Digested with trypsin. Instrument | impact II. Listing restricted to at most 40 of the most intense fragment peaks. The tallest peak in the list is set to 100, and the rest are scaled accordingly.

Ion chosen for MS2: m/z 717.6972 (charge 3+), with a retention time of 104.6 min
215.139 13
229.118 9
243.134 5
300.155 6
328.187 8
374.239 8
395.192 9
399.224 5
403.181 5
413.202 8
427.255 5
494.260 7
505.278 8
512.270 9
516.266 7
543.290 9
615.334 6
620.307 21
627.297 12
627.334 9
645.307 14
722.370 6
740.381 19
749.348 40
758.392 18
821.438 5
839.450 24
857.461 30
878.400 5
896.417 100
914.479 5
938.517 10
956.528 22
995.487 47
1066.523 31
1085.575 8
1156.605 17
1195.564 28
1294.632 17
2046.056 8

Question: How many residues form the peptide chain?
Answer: A total of 19 residues.

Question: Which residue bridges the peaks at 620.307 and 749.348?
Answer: Spacing 129.041 -> glutamate (E), residue mass 129.043.

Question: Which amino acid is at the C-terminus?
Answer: Lysine, i.e. K.

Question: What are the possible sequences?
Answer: {"ELSTVDLVVEAVFEDMNLK": "99%"}

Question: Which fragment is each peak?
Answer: 374.239 = y(3); 505.278 = y(4); 620.307 = y(5); 749.348 = y(6); 896.417 = y(7); 995.487 = y(8); 1066.523 = y(9); 1195.564 = y(10); 1294.632 = y(11); 243.134 = b(2); 645.307 = b(6); 758.392 = b(7); 857.461 = b(8); 956.528 = b(9); 1085.575 = b(10); 1156.605 = b(11); 878.400 = y(7)-H2O; 413.202 = b(4)-H2O; 512.270 = b(5)-H2O; 627.297 = b(6)-H2O; 740.381 = b(7)-H2O; 839.450 = b(8)-H2O; 938.517 = b(9)-H2O; 215.139 = a(2); 229.118 = internal DL; 300.155 = internal VEA; 328.187 = internal VDL; 399.224 = internal VVEA; 403.181 = internal STVD; 427.255 = internal VDLV

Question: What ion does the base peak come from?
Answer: The identity of the m/z 896.417 peak is y(7): the last 7 residues (FEDMNLK), charge 1+.

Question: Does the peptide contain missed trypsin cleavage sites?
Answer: There are none.

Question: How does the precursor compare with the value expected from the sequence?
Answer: Referenced to the computed m/z of 717.7012, the error is -5.5 ppm.